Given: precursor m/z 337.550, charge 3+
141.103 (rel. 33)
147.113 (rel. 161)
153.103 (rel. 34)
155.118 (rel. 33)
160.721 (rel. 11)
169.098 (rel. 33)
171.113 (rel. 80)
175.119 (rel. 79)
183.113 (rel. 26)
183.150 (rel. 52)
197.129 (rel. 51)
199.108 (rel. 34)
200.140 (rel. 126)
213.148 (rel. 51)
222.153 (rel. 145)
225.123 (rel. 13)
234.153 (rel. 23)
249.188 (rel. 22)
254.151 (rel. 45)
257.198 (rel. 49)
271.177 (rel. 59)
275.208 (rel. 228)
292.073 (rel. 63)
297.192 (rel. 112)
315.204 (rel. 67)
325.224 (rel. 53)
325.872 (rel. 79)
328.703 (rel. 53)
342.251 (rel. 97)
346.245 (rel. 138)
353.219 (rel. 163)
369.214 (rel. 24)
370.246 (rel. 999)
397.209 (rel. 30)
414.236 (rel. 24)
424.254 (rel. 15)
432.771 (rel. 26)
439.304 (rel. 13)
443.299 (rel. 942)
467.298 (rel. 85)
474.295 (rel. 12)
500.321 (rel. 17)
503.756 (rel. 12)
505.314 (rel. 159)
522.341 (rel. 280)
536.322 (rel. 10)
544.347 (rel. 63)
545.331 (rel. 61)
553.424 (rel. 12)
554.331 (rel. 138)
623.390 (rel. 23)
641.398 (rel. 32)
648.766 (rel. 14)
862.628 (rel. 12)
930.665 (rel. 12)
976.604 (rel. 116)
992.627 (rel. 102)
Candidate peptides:
1. KAAVPTPAKK (confidence 99%)
Backbone bonds with an ion: 8 of 9
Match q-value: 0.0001
From protein: Nucleolin (Ncl, P09405)
Protein's organism: Mus musculus
Neutral mass: 1009.628 Da
Annotation: 147.113 (y1), 275.208 (y2), 346.245 (y3), 443.299 (y4), 222.153 (y4^2+), 544.347 (y5), 641.398 (y6), 200.140 (b2), 271.177 (b3), 370.246 (b4), 467.298 (b5), 234.153 (b5^2+), 432.771 (b9^2+), 257.198 (y2-H2O), 623.390 (y6-H2O), 183.113 (b2-NH3), 254.151 (b3-NH3), 353.219 (b4-NH3), 424.254 (b9-NH3^2+), 342.251 (a4), 439.304 (a5), 141.103 (int. PA-CO), 169.098 (int. PA), 171.113 (int. AV), 197.129 (int. VP), 199.108 (int. PT), 297.192 (int. PAK), 369.214 (int. AVPT)

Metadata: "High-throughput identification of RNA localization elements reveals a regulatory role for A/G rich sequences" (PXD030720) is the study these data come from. The sample under study is from Mus musculus. Sample details: material: RNA pull-down eluate from differentiated neuronal cell lysate; extract: desthiobiotinylated RNA affinity purification. The sample was digested using trypsin. Acquired on Q Exactive HF. Charge deconvolution was applied to those fragments whose charge was readable.